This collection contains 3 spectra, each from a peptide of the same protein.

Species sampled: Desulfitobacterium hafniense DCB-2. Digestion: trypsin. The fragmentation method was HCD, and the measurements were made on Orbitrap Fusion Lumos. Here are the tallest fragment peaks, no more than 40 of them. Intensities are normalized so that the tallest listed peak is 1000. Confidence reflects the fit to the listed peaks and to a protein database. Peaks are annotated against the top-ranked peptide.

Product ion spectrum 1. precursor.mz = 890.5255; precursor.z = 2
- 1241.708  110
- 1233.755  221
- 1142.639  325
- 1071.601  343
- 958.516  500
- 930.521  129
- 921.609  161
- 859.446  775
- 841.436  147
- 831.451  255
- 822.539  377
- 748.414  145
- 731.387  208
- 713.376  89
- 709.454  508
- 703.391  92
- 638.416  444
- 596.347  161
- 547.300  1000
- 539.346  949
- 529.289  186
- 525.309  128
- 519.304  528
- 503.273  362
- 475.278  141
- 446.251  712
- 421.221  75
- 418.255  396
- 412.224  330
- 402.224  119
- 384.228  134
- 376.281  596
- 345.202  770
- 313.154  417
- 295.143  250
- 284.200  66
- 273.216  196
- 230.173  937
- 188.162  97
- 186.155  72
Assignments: y1 +K(tmt) 376.281, y2 +Y 539.346, y3 +V 638.416, y4 +A 709.454, y5 +L 822.539, y6 +V 921.609, y9 +PSQ 1233.755, b1 +(tmt)-D 345.202, b2 +T 446.251, b3 +T 547.300, b5 +PS 731.387, b6 +Q 859.446, b7 +V 958.516, b8 +L 1071.601, b9 +A 1142.639, b10 +V 1241.708, b3-18 529.289, b5-18 713.376, b6-18 841.436, a2 418.255, a3 519.304, a5 703.391, a6 831.451, a7 930.521, int. VLA 284.200, int. PSQ-18 295.143, int. PSQ 313.154, int. PSQV 412.224, int. PSQVL 525.309, int. PSQVLA 596.347, whole tag 230.173
Candidate sequences: {"(tmt)-DTTPSQVLAVYK(tmt)": 0.99}

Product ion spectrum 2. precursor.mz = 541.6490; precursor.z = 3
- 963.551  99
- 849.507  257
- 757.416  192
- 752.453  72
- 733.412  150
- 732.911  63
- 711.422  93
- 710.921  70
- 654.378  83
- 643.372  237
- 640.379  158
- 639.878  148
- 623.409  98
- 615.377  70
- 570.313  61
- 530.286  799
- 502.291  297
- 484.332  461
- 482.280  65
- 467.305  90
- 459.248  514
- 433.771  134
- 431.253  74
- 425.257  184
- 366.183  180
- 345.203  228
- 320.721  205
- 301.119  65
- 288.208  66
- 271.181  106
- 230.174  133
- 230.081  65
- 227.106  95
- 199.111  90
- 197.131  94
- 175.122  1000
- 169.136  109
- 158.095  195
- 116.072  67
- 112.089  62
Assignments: y1 +R 175.122, y2 +L 288.208, y4 +PV 484.332, y5^2 +R 320.721, y7^2 +PE 433.771, y11^2 639.878, b1 +(tmt)-D 345.203, b2 +N 459.248, b3 +A 530.286, b4 +L 643.372, b5 +N 757.416, b8^2 +PER 570.313, y1-17 158.095, y2-17 271.181, y4-17 467.305, y5-17 623.409, y6-17 752.453, y7-17 849.507, y7-17^2 425.257, y8-17 963.551, y8-17^2 482.280, a2 431.253, a3 502.291, a4 615.377, int. PV-28 169.136, int. PV 197.131, int. PE-28 199.111, int. PE 227.106, Imm-R-17 112.089, whole tag 230.174, y11^2 isotope 640.379
Candidate sequences: {"(tmt)-DNALNPERPVLR": 0.99}

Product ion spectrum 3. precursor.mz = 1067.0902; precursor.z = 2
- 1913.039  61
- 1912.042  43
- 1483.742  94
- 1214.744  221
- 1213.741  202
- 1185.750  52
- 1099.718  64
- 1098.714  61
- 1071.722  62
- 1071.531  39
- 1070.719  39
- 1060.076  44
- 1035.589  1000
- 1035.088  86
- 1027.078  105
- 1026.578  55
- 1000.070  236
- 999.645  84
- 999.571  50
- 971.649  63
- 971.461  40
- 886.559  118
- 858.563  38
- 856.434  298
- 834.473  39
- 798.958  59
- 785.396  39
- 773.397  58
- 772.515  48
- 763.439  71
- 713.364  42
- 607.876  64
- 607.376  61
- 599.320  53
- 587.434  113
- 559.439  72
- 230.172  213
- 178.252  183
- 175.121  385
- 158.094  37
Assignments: y1 +R 175.121, y7 773.397, b1 +(tmt)-K(tmt) 587.434, b3 +GQ 772.515, b4 +N 886.559, b5 +I 999.645, b6 +V 1098.714, b7 +D 1213.741, b7^2 607.376, y1-17 158.094, y8-64 856.434, y9-64 971.461, a1 559.439, a4 858.563, a5 971.649, a6 1070.719, a7 1185.750, parent-64^2 1035.088, whole tag 230.172, b7^2 isotope 607.876, b6 isotope 1099.718, b7 isotope 1214.744
Candidate sequences: {"(tmt)-K(tmt)GQNIVDM(ox)NNAAIDR": 0.99}

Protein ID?
Pyruvate:ferredoxin oxidoreductase (Dhaf_0054, B8FY18).

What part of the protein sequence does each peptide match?
DNALNPERPVLR (204-215), DTTPSQVLAVYK (367-378), KGQNIVDMNNAAIDR (591-605).

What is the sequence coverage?
3% of the sequence (39 out of 1176 residues).